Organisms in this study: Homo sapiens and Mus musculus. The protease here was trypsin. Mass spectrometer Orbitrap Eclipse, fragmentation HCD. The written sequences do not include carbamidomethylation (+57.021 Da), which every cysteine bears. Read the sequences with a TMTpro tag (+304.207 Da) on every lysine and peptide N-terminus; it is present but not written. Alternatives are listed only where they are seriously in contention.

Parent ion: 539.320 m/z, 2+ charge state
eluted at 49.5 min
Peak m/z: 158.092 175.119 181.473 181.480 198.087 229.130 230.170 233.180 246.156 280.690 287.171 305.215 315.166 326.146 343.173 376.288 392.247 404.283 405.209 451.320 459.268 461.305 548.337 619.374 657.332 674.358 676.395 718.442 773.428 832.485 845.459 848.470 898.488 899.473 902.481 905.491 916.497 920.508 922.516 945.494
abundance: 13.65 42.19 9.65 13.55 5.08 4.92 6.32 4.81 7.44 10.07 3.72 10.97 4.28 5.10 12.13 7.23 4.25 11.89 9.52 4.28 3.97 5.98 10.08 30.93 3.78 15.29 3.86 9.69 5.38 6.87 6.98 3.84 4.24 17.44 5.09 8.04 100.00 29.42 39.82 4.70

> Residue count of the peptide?
8 residues in total.

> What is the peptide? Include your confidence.
VGSAVNAR
Conf.: 99%
Also possible: none in contention

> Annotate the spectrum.
y1 (175.119), y2 (246.156), y4 (459.268), y7 (674.358), b1 (404.283), b2 (461.305), b3 (548.337), b4 (619.374), b5 (718.442), b6 (832.485), y1-NH3 (158.092), y2-NH3 (229.130), y3-NH3 (343.173), y7-NH3 (657.332), a1 (376.288), internal-GSAV (315.166), cleaved tag (305.215)